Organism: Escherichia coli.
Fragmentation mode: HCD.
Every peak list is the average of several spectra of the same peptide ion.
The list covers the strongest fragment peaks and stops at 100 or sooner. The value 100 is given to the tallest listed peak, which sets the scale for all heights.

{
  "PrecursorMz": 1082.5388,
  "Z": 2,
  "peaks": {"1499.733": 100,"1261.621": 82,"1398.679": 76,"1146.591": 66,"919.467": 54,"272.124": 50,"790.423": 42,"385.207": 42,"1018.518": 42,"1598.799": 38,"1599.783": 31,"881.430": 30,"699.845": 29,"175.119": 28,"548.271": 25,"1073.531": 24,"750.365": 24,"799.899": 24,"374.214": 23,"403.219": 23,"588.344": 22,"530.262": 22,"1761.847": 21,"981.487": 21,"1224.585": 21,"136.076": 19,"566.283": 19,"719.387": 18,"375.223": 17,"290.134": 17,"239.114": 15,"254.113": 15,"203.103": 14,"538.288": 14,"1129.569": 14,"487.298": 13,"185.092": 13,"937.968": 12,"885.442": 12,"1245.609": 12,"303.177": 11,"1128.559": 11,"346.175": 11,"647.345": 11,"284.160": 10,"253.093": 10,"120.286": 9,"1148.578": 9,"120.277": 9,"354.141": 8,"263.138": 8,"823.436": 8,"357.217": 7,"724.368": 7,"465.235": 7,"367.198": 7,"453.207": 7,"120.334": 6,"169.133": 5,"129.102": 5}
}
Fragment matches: 175.12 y1; 303.18 y2; 374.21 y3; 487.30 y4; 588.34 y5; 719.39 y6; 790.42 y7; 919.47 y8; 1146.59 y10; 1261.62 y11; 1398.68 y12; 699.85 y12(2+); 1499.73 y13; 750.37 y13(2+); 1598.80 y14; 799.90 y14(2+); 1761.85 y15; 881.43 y15(2+); 937.97 y16(2+); 981.49 y17(2+); 203.10 b2; 290.13 b3; 403.22 b4; 566.28 b5; 1245.61 b11; 1129.57 y10-NH3; 185.09 b2-H2O; 272.12 b3-H2O; 385.21 b4-H2O; 548.27 b5-H2O; 647.35 b6-H2O; 885.44 b8-H2O; 375.22 a4; 538.29 a5; 1073.53 prec-H2O(2+); 239.11 internal-TH; 253.09 internal-HD; 263.14 internal-YV; 346.18 internal-MTL; 354.14 internal-THD; 453.21 internal-VTHD; 465.24 internal-TSLY; 136.08 imm Y; 1599.78 y14 iso1
Interpretation: TTSLYVTHDQVEAMTLAQR
Reliability: high
Alternative assignments: n/a
Mods: none; Calculated monoisotopic mass: 2163.0630 Da; Intensity explained: 86%; Bond coverage: 16 of 18; Source protein: sn-glycerol-3-phosphate import ATP-binding protein UgpC (ugpC, P10907); Species: Escherichia coli